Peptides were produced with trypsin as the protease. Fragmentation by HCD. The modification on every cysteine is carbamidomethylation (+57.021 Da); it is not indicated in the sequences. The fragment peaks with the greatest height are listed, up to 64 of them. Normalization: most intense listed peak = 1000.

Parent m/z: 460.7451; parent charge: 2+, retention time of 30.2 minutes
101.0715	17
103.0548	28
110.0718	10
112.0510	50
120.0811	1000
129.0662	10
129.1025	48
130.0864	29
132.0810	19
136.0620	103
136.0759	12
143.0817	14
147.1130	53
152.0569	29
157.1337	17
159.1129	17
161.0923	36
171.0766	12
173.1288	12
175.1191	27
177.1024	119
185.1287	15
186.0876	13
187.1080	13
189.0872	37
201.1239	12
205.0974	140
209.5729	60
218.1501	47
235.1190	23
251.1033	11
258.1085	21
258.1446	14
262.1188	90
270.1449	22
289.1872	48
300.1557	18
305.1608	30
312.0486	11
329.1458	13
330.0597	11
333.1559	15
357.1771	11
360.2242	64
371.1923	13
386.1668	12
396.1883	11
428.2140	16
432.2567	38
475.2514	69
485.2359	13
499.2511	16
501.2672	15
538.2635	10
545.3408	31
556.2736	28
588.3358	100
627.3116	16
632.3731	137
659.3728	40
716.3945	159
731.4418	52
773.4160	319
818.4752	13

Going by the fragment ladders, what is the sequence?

The precursor appears at m/z 460.7451 with charge 2+; its neutral mass is 919.476 Da.

From a start of water plus a proton (19.018), the y ions read from the C-terminal end:
y1 147.1130: +128.0952 = K
y2 218.1501: +71.0371 = A
y3 289.1872: +71.0371 = A
y4 360.2242: +71.0370 = A
y5 475.2514: +115.0272 = D
y6 588.3358: +113.0844 = L/I
y7 659.3728: +71.0370 = A
y8 716.3945: +57.0217 = G
y9 773.4160: +57.0215 = G
Subtracting the last y ion from MH+: 147.07 = F

From the N-terminus, the b series, with one proton (1.007) as its origin:
b2 205.0974: +204.0901 = maybe F + G; order not shown
b3 262.1188: +57.0214 = G
b4 333.1559: +71.0371 = A

The matched peptide is FGGALDAAAK, calculated mass 919.476 Da. The masses do not tell L from I, so that choice is not read from the ladders.

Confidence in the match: high, 99%
Peak identities: 101.0715 -> internal GA-CO | 120.0811 -> immonium F | 129.0662 -> internal GA | 129.1025 -> y1-H2O | 130.0864 -> y1-NH3 | 143.0817 -> internal AA | 147.1130 -> y1 | 157.1337 -> internal AL-CO | 177.1024 -> a2 | 185.1287 -> internal AL | 186.0876 -> internal GGA | 201.1239 -> y2-NH3 | 205.0974 -> b2 | 218.1501 -> y2 | 258.1085 -> internal DAA | 262.1188 -> b3 | 289.1872 -> y3 | 300.1557 -> internal ALD | 305.1608 -> a4 | 329.1458 -> internal DAAA | 333.1559 -> b4 | 357.1771 -> internal GALD | 360.2242 -> y4 | 371.1923 -> internal ALDA | 475.2514 -> y5 | 588.3358 -> y6 | 659.3728 -> y7 | 716.3945 -> y8 | 773.4160 -> y9